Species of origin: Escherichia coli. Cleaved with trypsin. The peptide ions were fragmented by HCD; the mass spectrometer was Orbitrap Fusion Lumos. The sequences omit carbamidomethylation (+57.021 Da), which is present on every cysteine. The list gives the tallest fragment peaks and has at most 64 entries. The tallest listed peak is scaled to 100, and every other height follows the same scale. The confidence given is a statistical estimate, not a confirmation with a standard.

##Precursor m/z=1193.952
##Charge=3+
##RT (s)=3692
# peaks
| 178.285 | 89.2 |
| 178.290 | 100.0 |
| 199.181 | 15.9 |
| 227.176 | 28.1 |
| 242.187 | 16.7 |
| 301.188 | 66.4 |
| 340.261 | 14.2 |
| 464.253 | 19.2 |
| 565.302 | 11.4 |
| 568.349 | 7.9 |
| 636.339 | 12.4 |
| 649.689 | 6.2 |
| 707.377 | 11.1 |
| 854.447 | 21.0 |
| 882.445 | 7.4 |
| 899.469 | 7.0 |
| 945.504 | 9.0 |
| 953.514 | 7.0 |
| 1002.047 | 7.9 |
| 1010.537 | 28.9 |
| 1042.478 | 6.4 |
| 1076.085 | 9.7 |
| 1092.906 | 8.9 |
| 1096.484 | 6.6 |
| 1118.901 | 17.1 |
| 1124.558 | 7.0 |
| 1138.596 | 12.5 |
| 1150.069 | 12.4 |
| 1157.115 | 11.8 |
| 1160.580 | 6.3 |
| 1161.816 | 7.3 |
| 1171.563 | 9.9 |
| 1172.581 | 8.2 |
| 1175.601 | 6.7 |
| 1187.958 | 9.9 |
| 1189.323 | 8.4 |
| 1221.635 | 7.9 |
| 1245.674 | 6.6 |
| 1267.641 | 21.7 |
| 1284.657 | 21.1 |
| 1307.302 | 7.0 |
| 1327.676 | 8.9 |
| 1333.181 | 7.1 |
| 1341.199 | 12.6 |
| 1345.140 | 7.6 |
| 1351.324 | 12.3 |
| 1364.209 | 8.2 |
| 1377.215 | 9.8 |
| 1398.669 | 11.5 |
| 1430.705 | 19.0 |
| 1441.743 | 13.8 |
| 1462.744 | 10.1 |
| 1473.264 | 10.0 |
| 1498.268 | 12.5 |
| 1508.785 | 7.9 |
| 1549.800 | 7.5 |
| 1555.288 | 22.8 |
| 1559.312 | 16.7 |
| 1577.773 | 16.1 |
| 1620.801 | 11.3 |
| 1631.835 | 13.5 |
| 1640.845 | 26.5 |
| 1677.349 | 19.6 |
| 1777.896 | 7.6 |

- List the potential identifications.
  #1 IILMNNEALGLVHQQQSLFYEQGVFAATYPGK 99%

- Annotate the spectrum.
  a2 at 199.181, b2 at 227.176, y3 at 301.188, b3 at 340.261, y4 at 464.253, y5 at 565.302, y6 at 636.339, y7 at 707.377, y8 at 854.447, b8-17 at 882.445, b8 at 899.469, b17^2 at 945.504, y9 at 953.514, b18^2 at 1002.047, y10 at 1010.537, y11 at 1138.596, y20^2 at 1150.069, b20^2 at 1157.115, p-18^3 at 1187.958, b21^2 at 1221.635, y12 at 1267.641, y23^2 at 1284.657, y24^2 at 1341.199, y13 at 1430.705, y27^2 at 1498.268, b28-18^2 at 1549.800, y28^2 at 1555.288, y14 at 1577.773, y29^2 at 1620.801, b29-17^2 at 1631.835, y30^2 at 1677.349, y16 at 1777.896

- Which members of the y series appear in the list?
  y3, y4, y5, y6, y7, y8, y9, y10, y11, y12, y13, y14, y16, y20, y23, y24, y27, y28, y29 and y30.

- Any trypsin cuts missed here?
  Missed cleavages: none.

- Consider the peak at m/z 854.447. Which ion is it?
  The peak at m/z 854.447 is the ion y8, which here means the last 8 residues (FAATYPGK), charge 1+.